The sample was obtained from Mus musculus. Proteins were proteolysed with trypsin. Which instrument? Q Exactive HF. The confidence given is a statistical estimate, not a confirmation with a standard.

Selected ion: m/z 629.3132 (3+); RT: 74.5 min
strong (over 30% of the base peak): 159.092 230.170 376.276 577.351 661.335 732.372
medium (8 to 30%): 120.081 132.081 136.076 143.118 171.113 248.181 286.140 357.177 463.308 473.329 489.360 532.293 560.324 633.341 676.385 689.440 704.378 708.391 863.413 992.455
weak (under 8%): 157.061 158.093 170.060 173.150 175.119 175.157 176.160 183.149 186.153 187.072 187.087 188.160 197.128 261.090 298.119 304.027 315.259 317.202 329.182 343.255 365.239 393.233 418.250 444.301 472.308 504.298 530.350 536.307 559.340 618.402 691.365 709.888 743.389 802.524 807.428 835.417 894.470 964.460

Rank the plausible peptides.
[TMT6plex]-STNEAMEWMNSK[TMT6plex]
Estimated probability: 99%

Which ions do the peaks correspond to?
230.170 intact tag, 159.092 immonium W, 732.372 b5+, 376.276 y1+, 661.335 b4+, 577.351 y3+, 463.308 y2+, 992.455 b7+, 532.293 b3+, 863.413 b6+, 633.341 a4+, 708.391 y4+, 704.378 a5+, 560.324 y3-NH3+, 964.460 a7+, 418.250 b2+, 317.202 b1+, 835.417 a6+, 261.090 internal ME, 691.365 y4-NH3+, 559.340 y3-H2O+, 504.298 a3+, 894.470 y5+

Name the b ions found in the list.
b1, b2, b3, b4, b5, b6 and b7.